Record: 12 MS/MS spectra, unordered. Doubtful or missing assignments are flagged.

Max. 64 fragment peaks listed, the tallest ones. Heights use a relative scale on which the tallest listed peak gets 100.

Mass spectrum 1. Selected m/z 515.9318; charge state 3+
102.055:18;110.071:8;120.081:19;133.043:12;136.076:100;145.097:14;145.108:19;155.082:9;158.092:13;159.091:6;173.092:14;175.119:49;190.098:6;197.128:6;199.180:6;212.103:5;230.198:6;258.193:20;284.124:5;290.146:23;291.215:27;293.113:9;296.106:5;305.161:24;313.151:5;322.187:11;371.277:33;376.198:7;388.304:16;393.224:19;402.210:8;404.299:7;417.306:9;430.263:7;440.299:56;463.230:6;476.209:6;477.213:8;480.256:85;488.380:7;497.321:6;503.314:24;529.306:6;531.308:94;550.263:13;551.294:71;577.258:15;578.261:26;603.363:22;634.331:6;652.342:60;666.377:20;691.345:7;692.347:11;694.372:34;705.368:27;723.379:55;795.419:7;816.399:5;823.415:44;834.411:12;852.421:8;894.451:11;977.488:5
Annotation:
immonium E: 102.055
immonium F: 120.081
immonium C(cam): 133.043
immonium Y: 136.076
internal AT-CO: 145.097
tag ion: 145.108
internal AT-H2O: 155.082
y1-NH3: 158.092
internal AT: 173.092
y1: 175.119
a1: 230.198
b1: 258.193
internal YE: 293.113
y2-NH3: 305.161
y2: 322.187
b2: 371.277
y3-NH3: 376.198
y3: 393.224
y4-NH3: 463.230
y4: 480.256
a3: 503.314
b3: 531.308
y5: 551.294
y6-H2O: 634.331
y6: 652.342
a4: 666.377
b4: 694.372
y7-H2O: 705.368
y7: 723.379
a5: 795.419
b5: 823.415
y8-H2O: 834.411
y8: 852.421
b6: 894.451
b7-H2O: 977.488
Ranking:
1. [iTRAQ4plex]-LLC[Carbamidomethyl]YEATASAFR, 99%
Modified residues: an iTRAQ 4-plex tag on the N-terminus and carbamidomethylation on C3
Elemental formula: C66[13C]3H108N17[15N]O20S
Source protein: Ly6/PLAUR domain-containing protein 4 (Lypd4, Q8BVP6)
Residues: 27-38
Termini: one end was not made by the enzyme

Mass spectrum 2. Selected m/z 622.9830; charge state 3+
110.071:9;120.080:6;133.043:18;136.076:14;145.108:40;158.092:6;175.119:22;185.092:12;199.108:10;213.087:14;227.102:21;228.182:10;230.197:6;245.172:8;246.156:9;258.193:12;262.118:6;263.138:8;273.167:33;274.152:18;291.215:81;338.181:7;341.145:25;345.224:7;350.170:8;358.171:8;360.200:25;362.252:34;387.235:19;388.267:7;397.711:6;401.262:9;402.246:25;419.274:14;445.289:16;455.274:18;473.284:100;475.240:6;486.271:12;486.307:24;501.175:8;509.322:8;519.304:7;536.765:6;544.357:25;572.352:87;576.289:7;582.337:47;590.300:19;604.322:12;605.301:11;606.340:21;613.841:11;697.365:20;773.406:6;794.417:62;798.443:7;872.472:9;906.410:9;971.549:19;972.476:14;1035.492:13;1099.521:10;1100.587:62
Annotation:
immonium C(cam): 133.043
immonium Y: 136.076
tag ion: 145.108
internal PD-CO: 185.092
internal PE-CO: 199.108
internal PD: 213.087
internal PE: 227.102
a1: 230.197
b1: 258.193
y1: 291.215
internal PEN: 341.145
b2: 345.224
y5²⁺: 397.711
y2-H2O: 401.262
y2-NH3: 402.246
y2: 419.274
a3: 445.289
b3-H2O: 455.274
b3: 473.284
internal PENC[Carbamidomethyl]: 501.175
a4: 544.357
b4: 572.352
y3: 582.337
y4: 697.365
y5: 794.417
b6: 798.443
Ranking:
1. [iTRAQ4plex]-LSQVPENC[Carbamidomethyl]PDYQK[iTRAQ4plex] selected as M+1, 99%
Modified residues: an iTRAQ 4-plex tag on the N-terminus, carbamidomethylation on C8 and an iTRAQ 4-plex tag on K13
Elemental formula: C75[13C]6H128N20[15N]2O26S
Source protein: Lanosterol synthase (Lss, Q8BLN5)
Residues: 421-433

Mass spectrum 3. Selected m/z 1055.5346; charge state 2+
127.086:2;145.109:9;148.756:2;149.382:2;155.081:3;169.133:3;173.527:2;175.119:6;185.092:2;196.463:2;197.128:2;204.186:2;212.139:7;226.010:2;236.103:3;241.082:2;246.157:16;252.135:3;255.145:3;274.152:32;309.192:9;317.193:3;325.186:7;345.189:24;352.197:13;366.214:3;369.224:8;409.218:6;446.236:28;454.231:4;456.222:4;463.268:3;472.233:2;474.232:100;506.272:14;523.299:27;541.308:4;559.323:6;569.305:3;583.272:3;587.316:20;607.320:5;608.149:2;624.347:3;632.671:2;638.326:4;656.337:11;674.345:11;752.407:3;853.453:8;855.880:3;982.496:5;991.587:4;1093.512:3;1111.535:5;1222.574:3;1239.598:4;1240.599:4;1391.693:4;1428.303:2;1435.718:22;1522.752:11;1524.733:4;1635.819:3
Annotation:
internal PG-CO: 127.086
tag ion: 145.109
internal PG: 155.081
internal PV-CO: 169.133
y1: 175.119
internal SP: 185.092
internal PV: 197.128
a1: 246.157
internal PGP: 252.135
y2-NH3: 255.145
b1: 274.152
a2: 317.193
internal PVQ: 325.186
b2: 345.189
y3-NH3: 352.197
y3: 369.224
y4-NH3: 409.218
a3: 446.236
internal PVQE: 454.231
b3-H2O: 456.222
b3: 474.232
y5-NH3: 506.272
y5: 523.299
a4: 559.323
b4-H2O: 569.305
internal PVQEE: 583.272
b4: 587.316
y6-NH3: 607.320
y6: 624.347
b5-H2O: 656.337
b5: 674.345
y7: 752.407
y8: 853.453
y9: 982.496
y10: 1111.535
y11-NH3: 1222.574
y11: 1239.598
y11 isotope: 1240.599
y13: 1435.718
y14: 1522.752
Ranking:
1. [iTRAQ4plex]-EAEISPVQEETQTPGPPR selected as M+1, 99%
Modified residues: an iTRAQ 4-plex tag on the N-terminus
Elemental formula: C87[13C]3H145N24[15N]O33
Source protein: Leucine rich repeat containing 37A (Lrrc37a, B1AWG4)
Residues: 427-444

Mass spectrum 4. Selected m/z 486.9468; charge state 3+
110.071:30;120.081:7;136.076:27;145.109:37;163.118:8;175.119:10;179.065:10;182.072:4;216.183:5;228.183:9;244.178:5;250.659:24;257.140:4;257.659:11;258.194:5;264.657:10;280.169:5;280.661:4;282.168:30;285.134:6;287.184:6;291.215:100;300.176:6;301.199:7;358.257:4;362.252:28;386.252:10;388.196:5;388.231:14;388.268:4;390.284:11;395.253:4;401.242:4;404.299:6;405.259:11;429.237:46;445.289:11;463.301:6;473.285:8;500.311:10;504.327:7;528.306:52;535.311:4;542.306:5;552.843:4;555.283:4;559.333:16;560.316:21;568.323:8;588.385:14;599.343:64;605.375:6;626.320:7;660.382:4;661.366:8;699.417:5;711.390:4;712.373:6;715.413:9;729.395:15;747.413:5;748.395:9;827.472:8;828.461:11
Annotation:
immonium H: 110.071
immonium F: 120.081
tag ion: 145.109
b3²⁺: 264.657
y4²⁺: 280.169
b1: 282.168
y1: 291.215
b4²⁺: 300.176
y2: 362.252
a2: 401.242
b2: 429.237
y3: 445.289
a3: 500.311
b3: 528.306
y4-NH3: 542.306
y4: 559.333
b4: 599.343
y5: 660.382
y6-H2O: 729.395
y6: 747.413
Ranking:
1. [iTRAQ4plex]-HFVALSTNT[Dehydrated]AK[iTRAQ4plex], 65%
2. [iTRAQ4plex]-HFVALST[Dehydrated]NTAK[iTRAQ4plex], 15%
3. [iTRAQ4plex]-HFVALS[Dehydrated]TNTAK[iTRAQ4plex], 5%
Localization is not certain.

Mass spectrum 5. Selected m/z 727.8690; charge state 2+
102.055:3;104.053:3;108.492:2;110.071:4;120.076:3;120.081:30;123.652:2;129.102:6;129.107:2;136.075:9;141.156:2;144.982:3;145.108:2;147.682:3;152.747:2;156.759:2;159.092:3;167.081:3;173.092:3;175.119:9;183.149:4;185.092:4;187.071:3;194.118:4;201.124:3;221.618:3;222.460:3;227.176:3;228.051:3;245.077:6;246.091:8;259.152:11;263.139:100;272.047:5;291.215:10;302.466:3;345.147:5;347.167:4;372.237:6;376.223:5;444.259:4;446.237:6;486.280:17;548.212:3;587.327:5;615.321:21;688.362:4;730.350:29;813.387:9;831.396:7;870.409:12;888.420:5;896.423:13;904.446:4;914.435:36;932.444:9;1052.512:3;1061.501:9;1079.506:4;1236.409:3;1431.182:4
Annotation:
immonium E: 102.055
immonium F: 120.081
tag ion: 145.108
internal ED: 245.077
b1: 259.152
y2: 263.139
b2: 372.237
y3: 376.223
b3: 486.280
a4: 587.327
b4: 615.321
b5: 730.350
b6-H2O: 813.387
b6: 831.396
a7: 904.446
b7-H2O: 914.435
b7: 932.444
b8-H2O: 1061.501
b8: 1079.506
Ranking:
1. [iTRAQ4plex]-NLNEDTTFLPF, 99%
Modified residues: an iTRAQ 4-plex tag on the N-terminus
Elemental formula: C64[13C]3H99N14[15N]O21
Source protein: Thimet oligopeptidase (Thop1, Q8C1A5)
Residues: 181-191
Termini: one end was not made by the enzyme

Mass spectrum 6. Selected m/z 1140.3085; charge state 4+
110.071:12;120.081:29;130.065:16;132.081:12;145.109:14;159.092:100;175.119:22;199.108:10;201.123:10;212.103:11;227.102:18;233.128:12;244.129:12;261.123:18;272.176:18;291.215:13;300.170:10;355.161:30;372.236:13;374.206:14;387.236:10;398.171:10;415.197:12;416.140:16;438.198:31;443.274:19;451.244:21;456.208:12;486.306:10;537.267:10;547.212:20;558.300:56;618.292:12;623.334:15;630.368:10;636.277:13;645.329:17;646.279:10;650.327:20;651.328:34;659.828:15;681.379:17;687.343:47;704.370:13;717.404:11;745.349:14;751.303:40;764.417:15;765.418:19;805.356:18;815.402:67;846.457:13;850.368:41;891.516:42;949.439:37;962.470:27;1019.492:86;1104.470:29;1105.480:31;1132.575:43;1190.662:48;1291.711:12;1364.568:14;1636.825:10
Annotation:
immonium H: 110.071
immonium F: 120.081
tag ion: 145.109
immonium W: 159.092
y1: 175.119
internal TP: 199.108
internal TV: 201.123
internal PE: 227.102
internal PY-CO: 233.128
internal PY: 261.123
internal IW-CO: 272.176
internal IW: 300.170
internal PEQ: 355.161
b2: 372.236
internal PYL: 374.206
internal WLD: 415.197
b3: 443.274
internal PEQT: 456.208
b4: 558.300
y6: 681.379
b5: 687.343
b6: 815.402
y8: 891.516
b7: 962.470
b8: 1019.492
b9: 1132.575
y11: 1190.662
y12: 1291.711
y15: 1636.825
Ranking:
1. [iTRAQ4plex]-VQADEQFGIWLDSSSPEQTVPYLWSEETPTTPIGQAIHR selected as M+1, 50%
2. [iTRAQ4plex]-VQADEQFGIWLDSSSPEQ[Deamidated]TVPYLWSEETPTTPIGQAIHR, 35%
Either deamidation, or the instrument picked a heavier isotope.
Source protein: Cytoplasmic dynein 1 heavy chain 1 (Dync1h1, Q9JHU4)
Residues: 3949-3987

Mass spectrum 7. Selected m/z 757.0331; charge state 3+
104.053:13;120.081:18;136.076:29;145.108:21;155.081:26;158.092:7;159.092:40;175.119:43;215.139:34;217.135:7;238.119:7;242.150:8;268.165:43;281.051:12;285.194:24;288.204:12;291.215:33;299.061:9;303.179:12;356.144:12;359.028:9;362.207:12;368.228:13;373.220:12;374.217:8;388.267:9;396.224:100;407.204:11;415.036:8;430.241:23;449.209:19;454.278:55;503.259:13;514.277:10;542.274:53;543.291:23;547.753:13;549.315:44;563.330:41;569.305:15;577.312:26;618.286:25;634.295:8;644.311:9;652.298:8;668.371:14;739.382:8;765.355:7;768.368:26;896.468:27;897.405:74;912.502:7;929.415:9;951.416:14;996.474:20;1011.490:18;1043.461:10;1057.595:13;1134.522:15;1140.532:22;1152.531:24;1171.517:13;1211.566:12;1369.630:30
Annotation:
immonium M: 104.053
immonium F: 120.081
immonium Y: 136.076
tag ion: 145.108
immonium W: 159.092
y1: 291.215
b2: 407.204
y2: 454.278
y3: 569.305
b5-H2O: 634.295
b5: 652.298
y4: 668.371
y6: 912.502
b7: 929.415
b8: 1043.461
b9: 1171.517
Ranking:
1. [iTRAQ4plex]-FN[Deamidated]SGTYNNQWMIVDYK[iTRAQ4plex], 98%
Modified residues: an iTRAQ 4-plex tag on the N-terminus, deamidation on N2 and an iTRAQ 4-plex tag on K16
Elemental formula: C98[13C]6H149N23[15N]2O30S
Source protein: Putative phospholipase B-like 2 (Plbd2, Q3TCN2)
Residues: 374-389

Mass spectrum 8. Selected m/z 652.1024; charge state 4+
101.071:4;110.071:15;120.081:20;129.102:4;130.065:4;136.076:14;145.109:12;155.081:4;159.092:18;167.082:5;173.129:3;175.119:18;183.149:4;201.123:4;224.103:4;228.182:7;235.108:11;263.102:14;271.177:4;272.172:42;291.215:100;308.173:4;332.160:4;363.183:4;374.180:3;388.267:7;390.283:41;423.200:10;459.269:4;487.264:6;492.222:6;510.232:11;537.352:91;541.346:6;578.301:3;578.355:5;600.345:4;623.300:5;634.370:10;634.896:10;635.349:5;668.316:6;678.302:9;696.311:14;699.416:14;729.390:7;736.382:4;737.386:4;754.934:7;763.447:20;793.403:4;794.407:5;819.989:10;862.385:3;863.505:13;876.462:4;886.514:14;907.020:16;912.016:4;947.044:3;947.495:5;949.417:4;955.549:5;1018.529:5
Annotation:
immonium Q: 101.071
immonium F: 120.081
immonium Y: 136.076
tag ion: 145.109
immonium W: 159.092
y1: 175.119
y5²⁺: 271.177
b1: 308.173
b2: 423.200
b3-H2O: 492.222
b3: 510.232
y5: 541.346
y10²⁺: 578.355
y11²⁺: 634.896
a4: 668.316
b4-H2O: 678.302
b4: 696.311
y12²⁺: 699.416
y13-NH3²⁺: 754.934
y13²⁺: 763.447
y14²⁺: 819.989
b6-H2O: 862.385
y15²⁺: 863.505
y8: 886.514
y16²⁺: 907.020
b7-H2O: 949.417
y17²⁺: 955.549
Ranking:
1. [iTRAQ4plex]-YN[Deamidated]SWPSSLQELLRPTFPGVIR, 99%
Modified residues: an iTRAQ 4-plex tag on the N-terminus and deamidation on N2
Elemental formula: C118[13C]3H185N30[15N]O33
Source protein: UDP-glucose:glycoprotein glucosyltransferase 1 (Uggt1, Q6P5E4)
Residues: 470-490

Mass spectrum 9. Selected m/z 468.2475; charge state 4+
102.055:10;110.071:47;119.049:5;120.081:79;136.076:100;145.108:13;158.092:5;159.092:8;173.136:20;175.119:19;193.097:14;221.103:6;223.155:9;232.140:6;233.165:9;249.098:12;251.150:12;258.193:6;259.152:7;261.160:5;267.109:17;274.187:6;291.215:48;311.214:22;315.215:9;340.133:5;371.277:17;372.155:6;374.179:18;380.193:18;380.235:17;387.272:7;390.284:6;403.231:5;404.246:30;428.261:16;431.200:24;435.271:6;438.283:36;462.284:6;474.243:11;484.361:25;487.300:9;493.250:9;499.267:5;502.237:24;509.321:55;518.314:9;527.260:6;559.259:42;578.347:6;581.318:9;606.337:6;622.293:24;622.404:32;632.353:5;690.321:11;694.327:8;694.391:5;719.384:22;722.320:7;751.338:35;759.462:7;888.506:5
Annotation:
immonium E: 102.055
immonium H: 110.071
immonium F: 120.081
immonium Y: 136.076
tag ion: 145.108
internal HL-CO: 223.155
internal FL-CO: 233.165
internal EH-H2O: 249.098
internal HL: 251.150
b1: 259.152
internal FL: 261.160
internal EH: 267.109
y1-NH3: 274.187
y1: 291.215
b2: 374.179
internal LEH: 380.193
y5²⁺: 380.235
b3: 431.200
y2: 438.283
a4: 474.243
b4: 502.237
y3: 509.321
internal FLEH: 527.260
b5: 559.259
y4: 622.404
a6: 694.327
b6: 722.320
y5: 759.462
y6: 888.506
Ranking:
1. [iTRAQ4plex]-NN[Deamidated]GAGYFLEHLAFK[iTRAQ4plex], 98%
Modified residues: an iTRAQ 4-plex tag on the N-terminus, deamidation on N2 and an iTRAQ 4-plex tag on K14
Elemental formula: C82[13C]6H128N20[15N]2O23
Source protein: Cytochrome b-c1 complex subunit 1, mitochondrial (Uqcrc1, Q9CZ13)
Residues: 86-99

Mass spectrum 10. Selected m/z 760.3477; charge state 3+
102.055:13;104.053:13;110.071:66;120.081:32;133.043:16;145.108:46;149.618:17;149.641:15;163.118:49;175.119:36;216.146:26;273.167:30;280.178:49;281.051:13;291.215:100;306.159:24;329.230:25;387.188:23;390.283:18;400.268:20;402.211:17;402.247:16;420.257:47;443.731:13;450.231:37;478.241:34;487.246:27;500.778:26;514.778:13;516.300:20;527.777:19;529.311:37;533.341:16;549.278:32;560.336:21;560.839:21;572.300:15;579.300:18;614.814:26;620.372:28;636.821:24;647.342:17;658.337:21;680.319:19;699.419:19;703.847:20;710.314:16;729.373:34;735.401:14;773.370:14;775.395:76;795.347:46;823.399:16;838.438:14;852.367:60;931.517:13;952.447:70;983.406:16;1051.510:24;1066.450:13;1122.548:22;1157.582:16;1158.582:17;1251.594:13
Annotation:
immonium E: 102.055
immonium M: 104.053
immonium F: 120.081
immonium C(cam): 133.043
tag ion: 145.108
b1: 273.167
y1: 291.215
b2: 402.211
y2-H2O: 402.247
y2: 420.257
y3: 533.341
b3: 549.278
y4: 620.372
b4: 680.319
y5: 735.401
b5: 795.347
b6: 852.367
y7: 952.447
b7: 983.406
b8-H2O: 1066.450
Ranking:
1. [iTRAQ4plex]-QEFMDGMTELGC[Carbamidomethyl]DSIEK[iTRAQ4plex] selected as M+1, 99%
Modified residues: an iTRAQ 4-plex tag on the N-terminus, carbamidomethylation on C12 and an iTRAQ 4-plex tag on K17
Elemental formula: C89[13C]6H152N22[15N]2O34S3

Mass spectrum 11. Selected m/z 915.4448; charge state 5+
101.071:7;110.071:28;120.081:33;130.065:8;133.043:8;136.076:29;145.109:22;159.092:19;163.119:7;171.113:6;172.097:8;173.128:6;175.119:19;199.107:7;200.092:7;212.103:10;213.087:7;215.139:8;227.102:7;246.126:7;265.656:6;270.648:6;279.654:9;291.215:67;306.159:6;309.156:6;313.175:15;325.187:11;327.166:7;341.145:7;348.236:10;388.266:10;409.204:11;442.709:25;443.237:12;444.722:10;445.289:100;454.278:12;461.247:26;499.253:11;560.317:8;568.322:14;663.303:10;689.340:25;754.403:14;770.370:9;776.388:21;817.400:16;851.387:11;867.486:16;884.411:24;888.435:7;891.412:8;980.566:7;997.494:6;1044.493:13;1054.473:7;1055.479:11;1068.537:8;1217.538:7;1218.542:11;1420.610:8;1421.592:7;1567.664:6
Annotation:
immonium Q: 101.071
immonium H: 110.071
immonium C(cam): 133.043
immonium Y: 136.076
tag ion: 145.109
immonium W: 159.092
y1: 291.215
internal PEN: 341.145
b6²⁺: 442.709
y2: 454.278
b7²⁺: 499.253
y3: 568.322
y4: 754.403
b5: 770.370
b12-H2O²⁺: 776.388
y5: 867.486
b6: 884.411
y13-H2O²⁺: 888.435
y6: 980.566
b7: 997.494
b8: 1068.537
Ranking:
1. [iTRAQ4plex]-HTWSNNLAVLEC[Carbamidomethyl]LQDVREPENEISSDC[Carbamidomethyl]NHLLWNYK[iTRAQ4plex] selected as M+1, 80%

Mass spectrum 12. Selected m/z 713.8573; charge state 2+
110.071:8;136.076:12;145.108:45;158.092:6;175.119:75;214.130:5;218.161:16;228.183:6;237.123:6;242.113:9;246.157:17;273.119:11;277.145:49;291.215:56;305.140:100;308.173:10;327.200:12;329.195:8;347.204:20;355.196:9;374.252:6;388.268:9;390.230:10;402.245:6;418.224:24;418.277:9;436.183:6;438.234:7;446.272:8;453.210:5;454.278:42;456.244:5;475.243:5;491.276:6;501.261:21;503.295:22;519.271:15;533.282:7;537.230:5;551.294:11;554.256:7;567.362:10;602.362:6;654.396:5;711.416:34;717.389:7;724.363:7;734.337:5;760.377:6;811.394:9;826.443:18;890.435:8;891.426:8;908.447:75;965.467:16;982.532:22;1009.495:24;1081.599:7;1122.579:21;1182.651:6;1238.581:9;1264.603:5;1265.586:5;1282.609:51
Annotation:
immonium Y: 136.076
tag ion: 145.108
y1-NH3: 158.092
y1: 175.119
internal PSG: 242.113
y2-NH3: 273.119
a1: 277.145
b1: 305.140
internal PSGI: 355.196
a2: 390.230
b2: 418.224
y3-NH3: 436.183
y3: 453.210
internal PSGIT: 456.244
a3: 491.276
b3-H2O: 501.261
b3: 519.271
y4-NH3: 537.230
y4: 554.256
y6: 724.363
b6: 760.377
y7: 811.394
y8-H2O: 890.435
y8-NH3: 891.426
y8: 908.447
y9: 1009.495
y10: 1122.579
Ranking:
1. [iTRAQ4plex]-C[Carbamidomethyl]ITPSGITYDR, 99%
Modified residues: an iTRAQ 4-plex tag on the N-terminus and carbamidomethylation on C1
Elemental formula: C58[13C]3H99N16[15N]O20S
Source protein: E3 ubiquitin-protein ligase CHIP (Stub1, Q9WUD1)
Residues: 245-255
Termini: one end was not made by the enzyme

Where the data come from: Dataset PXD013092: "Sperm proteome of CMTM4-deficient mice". The specimen is from Mus musculus. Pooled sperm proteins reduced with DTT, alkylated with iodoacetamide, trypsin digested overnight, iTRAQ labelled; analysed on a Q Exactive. Recorded for this sample: material: sperm; itraq mix: Cmtm4 knockout and wild type. The digest was prepared with trypsin. Which instrument? Q Exactive.